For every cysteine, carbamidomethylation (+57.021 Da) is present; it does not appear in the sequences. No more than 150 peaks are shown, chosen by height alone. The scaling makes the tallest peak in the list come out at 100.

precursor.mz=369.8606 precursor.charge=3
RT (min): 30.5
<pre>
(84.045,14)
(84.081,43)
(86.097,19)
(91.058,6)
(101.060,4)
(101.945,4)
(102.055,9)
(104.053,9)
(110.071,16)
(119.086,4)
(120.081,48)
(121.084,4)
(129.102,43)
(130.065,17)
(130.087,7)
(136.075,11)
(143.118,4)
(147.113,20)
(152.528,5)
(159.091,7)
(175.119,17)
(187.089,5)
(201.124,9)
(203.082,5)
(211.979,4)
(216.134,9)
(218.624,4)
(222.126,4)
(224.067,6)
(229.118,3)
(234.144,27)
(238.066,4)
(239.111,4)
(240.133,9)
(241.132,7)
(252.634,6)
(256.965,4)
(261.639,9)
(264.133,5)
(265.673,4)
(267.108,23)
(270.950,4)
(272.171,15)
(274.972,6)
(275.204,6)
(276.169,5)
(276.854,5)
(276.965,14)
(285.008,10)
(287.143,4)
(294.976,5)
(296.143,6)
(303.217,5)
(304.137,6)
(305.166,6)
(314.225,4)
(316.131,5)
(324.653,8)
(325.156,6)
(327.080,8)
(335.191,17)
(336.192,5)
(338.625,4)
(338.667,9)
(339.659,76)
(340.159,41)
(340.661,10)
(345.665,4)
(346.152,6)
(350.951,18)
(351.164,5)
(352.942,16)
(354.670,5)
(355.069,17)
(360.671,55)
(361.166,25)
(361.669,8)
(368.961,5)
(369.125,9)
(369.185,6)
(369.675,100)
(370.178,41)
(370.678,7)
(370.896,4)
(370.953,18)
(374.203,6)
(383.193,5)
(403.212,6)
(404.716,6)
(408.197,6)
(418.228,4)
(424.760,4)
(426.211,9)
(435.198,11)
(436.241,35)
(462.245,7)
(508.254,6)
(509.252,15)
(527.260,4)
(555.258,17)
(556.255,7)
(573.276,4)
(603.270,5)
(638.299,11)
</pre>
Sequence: EKWEVTTSK (confidence 0.99)
Theoretical neutral mass: 1106.5608 Da | Precursor error: -0.7 ppm | Explained intensity: 22% | Protein match: Epimerase (BATR1942_07235, A0ABN3ZCH7) | Neutral mass: 1106.560 Da | Stretches of unproven order: E1-E4
Labelled peaks:
- imm E-H2O, 84.045
- imm K-NH3, 84.081
- a1, 102.055
- y1-H2O, 129.102
- y1-NH3, 130.087
- y1, 147.113
- imm W, 159.091
- y2-H2O, 216.134
- y4²⁺, 218.624
- y2, 234.144
- b2-H2O, 240.133
- y3, 335.191
- y3 M+1, 336.192
- y4-H2O, 418.228
- b3-H2O, 426.211
- y4, 436.241
- b4-H2O, 555.258
- b4, 573.276

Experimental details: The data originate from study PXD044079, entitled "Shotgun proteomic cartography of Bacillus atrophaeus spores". In terms of species, the sample is from Bacillus atrophaeus ATCC 9372. Recorded for this sample: strain: ATCC 9372; material: spores; extract: SDS-PAGE single band, trypsin digest. Protease used: trypsin. MS/MS acquired on Q Exactive HF.